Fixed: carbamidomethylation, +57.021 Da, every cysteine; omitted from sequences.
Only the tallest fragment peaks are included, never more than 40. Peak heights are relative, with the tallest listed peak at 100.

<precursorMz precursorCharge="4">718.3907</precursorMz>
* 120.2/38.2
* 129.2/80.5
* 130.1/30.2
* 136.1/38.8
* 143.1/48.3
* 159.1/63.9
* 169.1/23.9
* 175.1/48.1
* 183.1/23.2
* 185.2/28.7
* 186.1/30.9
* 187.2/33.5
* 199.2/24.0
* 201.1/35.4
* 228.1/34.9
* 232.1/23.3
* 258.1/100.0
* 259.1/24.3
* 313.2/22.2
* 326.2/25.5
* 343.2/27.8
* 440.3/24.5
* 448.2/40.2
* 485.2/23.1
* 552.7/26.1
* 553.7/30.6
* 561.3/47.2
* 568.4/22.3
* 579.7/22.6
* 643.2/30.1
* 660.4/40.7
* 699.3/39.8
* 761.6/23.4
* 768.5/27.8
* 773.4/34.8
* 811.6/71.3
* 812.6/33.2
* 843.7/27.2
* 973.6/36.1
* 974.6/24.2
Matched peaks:
- y1 +R, 175.1
- y2 +G, 232.1
- y4 +SE, 448.2
- y5 +L, 561.3
- y6 +V, 660.4
- y7 +I, 773.4
- y9 +SI, 973.6
- y14(2+), 768.5
- b2 +IN, 228.1
- y3-18, 343.2
- a3, 313.2
- immonium F, 120.2
- immonium W, 159.1
- y9 iso1, 974.6
Sequences that fit:
1. INIKPQVDQWIFDDGKSIIVLSEGR (fairly high, 90%)
Share of listed intensity explained: 36% | Protein match: Adenosylhomocysteinase (ahcY, A4ZHR8)

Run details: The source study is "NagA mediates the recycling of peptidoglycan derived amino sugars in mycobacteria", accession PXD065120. The biological material was derived from Mycolicibacterium smegmatis. Conditions of this sample: material: whole cells; medium: Middlebrook 7H9; time: mid-exponential phase (OD600 0.8); genotype: wild type. The protein sample was treated with trypsin for digestion. Tandem mass spectra were obtained on Orbitrap Fusion. MS2 resolution: low (0.5 m/z tolerance).